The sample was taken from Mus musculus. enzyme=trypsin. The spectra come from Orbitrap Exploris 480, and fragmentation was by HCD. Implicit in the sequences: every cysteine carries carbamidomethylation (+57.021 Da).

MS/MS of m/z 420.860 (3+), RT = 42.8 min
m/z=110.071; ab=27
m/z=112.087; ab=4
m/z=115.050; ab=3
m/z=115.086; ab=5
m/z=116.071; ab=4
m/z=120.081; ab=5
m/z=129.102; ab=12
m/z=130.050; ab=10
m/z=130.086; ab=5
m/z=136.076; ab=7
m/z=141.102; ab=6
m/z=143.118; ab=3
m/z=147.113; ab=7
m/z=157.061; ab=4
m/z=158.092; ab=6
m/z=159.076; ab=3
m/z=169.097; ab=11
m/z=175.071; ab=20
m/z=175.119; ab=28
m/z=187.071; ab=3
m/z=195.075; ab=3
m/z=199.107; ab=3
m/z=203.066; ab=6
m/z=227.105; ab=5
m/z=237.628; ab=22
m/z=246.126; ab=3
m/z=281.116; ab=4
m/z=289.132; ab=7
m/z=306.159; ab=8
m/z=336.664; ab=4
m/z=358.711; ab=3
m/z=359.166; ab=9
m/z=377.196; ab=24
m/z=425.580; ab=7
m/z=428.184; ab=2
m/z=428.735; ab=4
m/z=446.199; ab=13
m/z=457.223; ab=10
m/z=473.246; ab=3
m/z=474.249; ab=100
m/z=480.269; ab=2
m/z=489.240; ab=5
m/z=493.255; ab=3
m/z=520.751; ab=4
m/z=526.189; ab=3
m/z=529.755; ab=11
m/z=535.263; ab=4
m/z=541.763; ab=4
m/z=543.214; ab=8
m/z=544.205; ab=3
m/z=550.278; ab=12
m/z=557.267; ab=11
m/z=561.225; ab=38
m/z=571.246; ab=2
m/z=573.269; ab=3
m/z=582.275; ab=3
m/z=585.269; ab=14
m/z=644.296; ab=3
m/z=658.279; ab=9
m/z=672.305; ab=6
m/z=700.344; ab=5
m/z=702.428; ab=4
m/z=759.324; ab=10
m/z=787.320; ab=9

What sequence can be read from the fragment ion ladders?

Precursor (3+) at m/z 420.860: neutral mass 1259.558 Da.

Here is the y series, read from the C-terminus and starting from water plus a proton (19.018):
y1 175.119: +156.101 = R
y2 306.159: +131.040 = M
y3 377.196: +71.037 = A
y4 474.249: +97.053 = P
y6 700.344: +226.095 = a gap that could be E + P
From the last y ion to the intact peptide (MH+): 560.22 = a gap, not read here

Series: b; read from: N-terminus; start: a proton (1.007):
b2 203.066: +202.059 = a gap that could be A + M, or D + S
b4 446.199: +243.133 = a gap that could be D + K, or R + S
b5 561.225: +115.026 = D
b6 658.279: +97.054 = P
b7 787.320: +129.041 = E

Putting the steps together: [gap 202.059][gap 243.133]DPEPAMR. This is not a full sequence.

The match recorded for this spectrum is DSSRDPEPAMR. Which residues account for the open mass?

DS accounts for the 202.059 gap (calc. 202.059).
SR accounts for the 243.133 gap (calc. 243.133).
Its calculated mass is 1259.556 Da, and the precursor gives 1259.558.

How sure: secure
Ion assignments:
112.087,immonium R-NH3
141.102,int. PA-CO
158.092,y1-NH3+
169.097,int. PA
175.071,a2+
175.119,y1+
203.066,b2+
237.628,y4++
281.116,b5++
289.132,y2-NH3+
306.159,y2+
359.166,int. SRD
377.196,y3+
428.184,b4-H2O+
446.199,b4+
457.223,y4-NH3+
474.249,y4+
520.751,y9-H2O++
529.755,y9++
543.214,b5-H2O+
561.225,b5+
573.269,y10++
658.279,b6+
700.344,y6+
759.324,a7+
787.320,b7+